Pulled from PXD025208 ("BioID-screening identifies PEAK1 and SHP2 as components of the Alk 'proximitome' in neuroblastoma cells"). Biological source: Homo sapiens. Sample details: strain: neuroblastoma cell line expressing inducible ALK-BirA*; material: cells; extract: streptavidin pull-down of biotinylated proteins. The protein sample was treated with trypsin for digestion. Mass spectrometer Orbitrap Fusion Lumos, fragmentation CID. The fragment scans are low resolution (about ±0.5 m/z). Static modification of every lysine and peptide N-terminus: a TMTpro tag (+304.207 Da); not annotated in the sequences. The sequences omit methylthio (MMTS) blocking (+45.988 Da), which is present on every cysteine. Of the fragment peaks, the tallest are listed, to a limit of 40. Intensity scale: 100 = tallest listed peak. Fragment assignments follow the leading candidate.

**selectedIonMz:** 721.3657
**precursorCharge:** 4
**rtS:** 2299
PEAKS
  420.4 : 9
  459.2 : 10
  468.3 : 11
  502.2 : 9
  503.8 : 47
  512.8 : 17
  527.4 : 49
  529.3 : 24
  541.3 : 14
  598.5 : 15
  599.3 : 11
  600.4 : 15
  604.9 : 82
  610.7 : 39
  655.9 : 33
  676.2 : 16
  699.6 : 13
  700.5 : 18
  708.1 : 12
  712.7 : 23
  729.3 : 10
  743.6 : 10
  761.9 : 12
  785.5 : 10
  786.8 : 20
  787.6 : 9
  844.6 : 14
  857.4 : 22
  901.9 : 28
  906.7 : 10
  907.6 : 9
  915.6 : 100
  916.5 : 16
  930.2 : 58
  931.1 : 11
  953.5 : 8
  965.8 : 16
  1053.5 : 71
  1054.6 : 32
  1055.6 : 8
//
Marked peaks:
529.3  y5
600.4  y6
729.3  y7
857.4  y8
1053.5  y10
527.4  y10++
743.6  y11++
786.8  y12++
844.6  y13++
901.9  y14++
930.2  y15++
965.8  y16++
953.5  b6
512.8  b7++
541.3  b8++
598.5  b9++
655.9  b10++
699.6  b11++
915.6  b12++
610.7  b12+++
676.2  b14+++
761.9  b16+++
785.5  b17+++
1054.6  y10 isotope
Candidate sequences:
1) HTSCSSAGNDSKPVQEAPSVAR - 99%
Formula: C106[13C]14H198N32[15N]4O41S2 | Theoretical neutral mass: 2881.4308 Da | Mass error: +1.0 ppm | From protein: Stromal interaction molecule 2 (STIM2, Q9P246) | Residues: 695-716 | Observed mass: 2881.434 Da | Order taken from the database: H1-S6, P13-V14, P18-R22